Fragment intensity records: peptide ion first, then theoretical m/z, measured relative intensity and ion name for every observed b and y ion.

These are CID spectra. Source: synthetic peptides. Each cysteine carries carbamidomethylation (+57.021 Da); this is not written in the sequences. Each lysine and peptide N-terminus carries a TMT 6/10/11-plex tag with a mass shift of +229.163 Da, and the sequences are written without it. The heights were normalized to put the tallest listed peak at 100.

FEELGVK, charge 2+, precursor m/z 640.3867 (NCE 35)
376.276 90 y1
377.239 54 b1
475.344 20 y2
506.281 88 b2
532.366 100 y3
635.324 39 b3
645.450 39 y4
748.408 67 b4
774.492 64 y5
805.429 43 b5
903.535 73 y6
904.498 66 b6

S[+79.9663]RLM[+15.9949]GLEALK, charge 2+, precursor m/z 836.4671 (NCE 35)
376.276 65 y1
397.169 7 b1
430.276 2 y6 2+
435.709 1 b5 2+
489.360 25 y2
492.251 3 b6 2+
503.794 2 y7 2+
553.270 4 b2
556.772 11 b7 2+
560.397 46 y3
592.291 2 b8 2+
638.386 17 y9 2+
648.833 100 b9 2+
666.354 9 b3
689.440 15 y4
802.524 11 y5
813.389 32 b4
859.545 14 y6
870.411 4 b5
983.495 10 b6
1006.580 12 y7
1112.537 23 b7
1119.665 20 y8
1183.574 8 b8
1275.766 14 y9
1296.658 21 b9

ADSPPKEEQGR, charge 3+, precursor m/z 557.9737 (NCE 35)
175.119 6 y1
232.140 2 y2
301.207 5 b1
360.199 19 y3
416.234 70 b2
488.275 3 y6 2+
489.242 16 y4
503.266 30 b3
527.818 32 b6 2+
536.801 28 y7 2+
585.327 21 y8 2+
592.340 33 b7 2+
600.319 3 b4
618.284 2 y5
628.843 100 y9 2+
656.861 57 b8 2+
686.357 13 y10 2+
697.372 1 b5
720.890 18 b9 2+
749.401 28 b10 2+
975.542 1 y6
1072.595 3 y7

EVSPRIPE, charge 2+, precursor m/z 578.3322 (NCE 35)
245.113 19 y2
358.197 3 y3
359.213 16 b1
399.229 2 y7 2+
399.737 100 b5 2+
456.279 20 b6 2+
458.281 11 b2
504.806 10 b7 2+
514.298 38 y4
545.313 23 b3
611.351 8 y5
698.383 11 y6
797.452 21 y7
798.467 9 b5
911.551 1 b6

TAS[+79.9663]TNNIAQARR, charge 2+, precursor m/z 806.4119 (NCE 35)
331.220 9 y2
357.722 2 y6 2+
402.257 17 y3
414.744 4 y7 2+
471.765 31 y8 2+
522.289 2 y9 2+
530.316 8 y4
569.253 7 b3
601.353 23 y5
605.788 9 y10 2+
641.307 24 y11 2+
670.301 17 b4
714.437 28 y6
719.356 23 b11 2+
784.344 100 b5
828.480 18 y7
898.387 3 b6
942.523 19 y8
1011.471 11 b7
1043.570 26 y9
1082.508 10 b8
1210.569 12 y10
1281.606 7 y11
1437.705 21 b11

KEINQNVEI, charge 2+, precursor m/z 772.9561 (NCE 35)
472.302 4 b4 2+
536.332 7 b5 2+
587.428 4 b1
593.353 75 b6 2+
642.887 93 b7 2+
707.409 100 b8 2+
716.357 19 y6
829.441 4 y7
943.598 4 b4
1071.656 3 b5
1185.699 3 b6
1284.768 1 b7

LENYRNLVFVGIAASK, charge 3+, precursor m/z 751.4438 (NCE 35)
343.254 13 b1
376.276 39 y1
453.256 4 b5 2+
463.308 41 y2
472.297 7 b2
510.277 4 b6 2+
511.316 2 y8 2+
534.345 54 y3
566.819 11 b7 2+
586.340 7 b3
605.382 70 y4
616.353 30 b8 2+
617.392 7 y10 2+
674.414 7 y11 2+
689.888 52 b9 2+
718.466 28 y5
739.422 76 b10 2+
767.933 50 b11 2+
775.488 46 y6
824.475 100 b12 2+
833.996 7 y13 2+
859.993 93 b13 2+
874.556 17 y7
891.017 11 y14 2+
895.512 28 b14 2+
905.504 2 b5
939.028 22 b15 2+
955.539 78 y15 2+
1019.547 7 b6
1021.624 11 y8
1120.693 4 y9
1231.700 7 b8
1347.820 7 y11
1378.768 4 b9
1477.836 2 b10
1534.858 4 b11

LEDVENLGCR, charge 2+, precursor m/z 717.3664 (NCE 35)
343.254 8 b1
392.171 3 y3
472.297 15 b2
505.255 3 y4
587.324 100 b3
619.298 31 y5
686.392 12 b4
748.341 7 y6
815.435 28 b5
847.409 82 y7
929.478 15 b6
962.436 16 y8
1042.562 16 b7
1091.479 17 y9
1099.583 9 b8
1259.614 10 b9

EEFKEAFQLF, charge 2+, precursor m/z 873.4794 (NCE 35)
359.213 2 b1
488.255 4 b2
561.316 8 b5 2+
596.834 11 b6 2+
635.324 1 b3
670.369 20 b7 2+
734.398 100 b8 2+
790.940 49 b9 2+
992.582 2 b4
1111.635 2 y7
1121.624 2 b5
1192.661 3 b6
1258.703 5 y8
1339.730 4 b7
1387.746 2 y9

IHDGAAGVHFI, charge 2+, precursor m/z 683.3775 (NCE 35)
279.170 2 y2
343.254 3 b1
357.700 2 y7 2+
397.722 2 b6 2+
416.229 12 y3
426.232 9 b7 2+
475.766 9 b8 2+
480.313 3 b2
515.298 1 y4
544.296 100 b9 2+
572.319 4 y5
595.340 24 b3
617.830 80 b10 2+
643.356 3 y6
652.362 13 b4
723.399 4 b5
771.415 15 y8
794.436 7 b6
851.457 5 b7
886.442 2 y9
950.526 42 b8
1023.501 4 y10
1087.585 2 b9

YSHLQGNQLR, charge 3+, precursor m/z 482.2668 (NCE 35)
175.119 21 y1
208.634 1 y3 2+
288.203 7 y2
294.167 1 y5 2+
309.166 70 b3 2+
358.196 13 y6 2+
365.708 21 b4 2+
393.234 8 b1
414.738 38 y7 2+
416.262 13 y3
429.737 29 b5 2+
458.248 16 b6 2+
483.267 1 y8 2+
515.269 27 b7 2+
530.305 19 y4
579.299 24 b8 2+
587.326 94 y5
617.324 100 b3
635.841 50 b9 2+
715.385 70 y6
730.409 15 b4
828.469 9 y7
858.467 1 b5

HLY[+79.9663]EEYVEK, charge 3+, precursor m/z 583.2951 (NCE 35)
253.163 1 y2 2+
302.697 6 y3 2+
362.175 2 b3 2+
367.229 1 b1
376.276 71 y1
384.229 7 y4 2+
426.696 4 b4 2+
448.750 2 y5 2+
491.218 42 b5 2+
505.318 100 y2
572.749 100 b6 2+
604.387 30 y3
622.284 64 b7 2+
686.805 34 b8 2+
691.328 1 y8 2+
723.343 17 b3
767.450 4 y4
852.385 2 b4
896.493 2 y5
981.428 15 b5
1144.491 11 b6

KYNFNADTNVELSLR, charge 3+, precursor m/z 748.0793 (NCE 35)
288.203 1 y2
294.218 3 b1 2+
358.719 2 y6 2+
375.235 2 y3
375.749 4 b2 2+
432.771 18 b3 2+
488.319 22 y4
506.305 12 b4 2+
559.296 2 y10 2+
563.326 32 b5 2+
587.428 4 b1
598.845 23 b6 2+
617.362 13 y5
656.359 100 b7 2+
706.882 9 b8 2+
716.430 18 y6
750.491 1 b2
763.904 37 b9 2+
813.438 25 b10 2+
830.473 11 y7
864.534 5 b3
877.959 33 b11 2+
931.521 44 y8
934.501 10 b12 2+
978.017 6 b13 2+
1011.603 4 b4
1034.559 14 b14 2+
1046.548 19 y9
1117.585 12 y10
1125.646 3 b5
1231.628 10 y11
1378.696 4 y12
1492.739 2 y13
1655.802 2 y14

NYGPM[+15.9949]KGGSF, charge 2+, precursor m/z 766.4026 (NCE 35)
344.213 56 b1
484.757 2 y7 2+
507.276 78 b2
513.268 1 y8 2+
564.298 54 b3
583.326 54 b6 2+
594.800 9 y9 2+
611.836 22 b7 2+
640.347 40 b8 2+
661.351 54 b4
683.863 100 b9 2+
724.419 31 y5
808.386 13 b5
968.507 32 y7
1025.529 63 y8
1188.592 38 y9
1222.665 2 b7